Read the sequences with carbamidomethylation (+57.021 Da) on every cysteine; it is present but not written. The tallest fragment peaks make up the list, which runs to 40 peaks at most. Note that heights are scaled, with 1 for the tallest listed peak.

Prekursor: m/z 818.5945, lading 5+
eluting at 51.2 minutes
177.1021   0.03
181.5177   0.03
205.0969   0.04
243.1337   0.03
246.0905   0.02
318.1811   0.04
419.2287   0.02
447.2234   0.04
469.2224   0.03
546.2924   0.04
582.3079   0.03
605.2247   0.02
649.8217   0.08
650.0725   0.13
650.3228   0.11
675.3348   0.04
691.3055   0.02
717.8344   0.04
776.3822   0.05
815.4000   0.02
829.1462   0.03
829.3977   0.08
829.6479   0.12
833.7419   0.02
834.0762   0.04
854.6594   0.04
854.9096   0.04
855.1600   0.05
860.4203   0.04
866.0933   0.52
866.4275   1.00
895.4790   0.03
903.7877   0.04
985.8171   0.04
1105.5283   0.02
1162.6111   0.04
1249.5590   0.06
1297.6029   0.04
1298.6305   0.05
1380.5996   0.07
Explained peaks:
mz,ion
177.1021,a2
205.0969,b2
318.1811,b3
419.2287,a4
447.2234,b4
469.2224,y3
546.2924,b5
582.3079,y4
605.2247,int PMMNM
675.3348,b6
717.8344,y11++
776.3822,b7
833.7419,y22+++
834.0762,y22+++ isotope
866.0933,y23+++
866.4275,y23+++ isotope
903.7877,y24+++
1249.5590,b11
1297.6029,y10
1298.6305,y23++
1380.5996,b12
Rank 1: GFLEVETPMMNMIPGGAAARPFVTHHNDLNMQLYMR (90%)
Modified residues: none
Elemental formula: C179H278N50O50S5
Matched intensity: 70%
Bond coverage: 14 of 35
Protein match: Lysine--tRNA ligase (CHLRE_03g160500v5, A8J7C8)
Residues: 270-305
Precursor neutral mass: 4087.936 Da
Residues the ladder does not order: G1-F2, P8-N11, G15-H25, N27-Q32, Y34-R36

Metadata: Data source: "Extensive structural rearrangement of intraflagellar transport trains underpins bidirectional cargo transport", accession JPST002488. The sample originates from Chlamydomonas reinhardtii. The sample: strain: CC-4422 (dhc1b-3, mt+); genotype: dhc1b-3 temperature-sensitive dynein-2 heavy chain mutant; material: cilia; treatment: 34 °C for 10 hours, in situ DSSO cross-linking; medium: Tris-acetate-phosphate (TAP); extract: DSSO cross-linked peptides, size exclusion chromatography fraction; fraction: SEC B2. enzyme=trypsin. Spectra from Orbitrap Eclipse.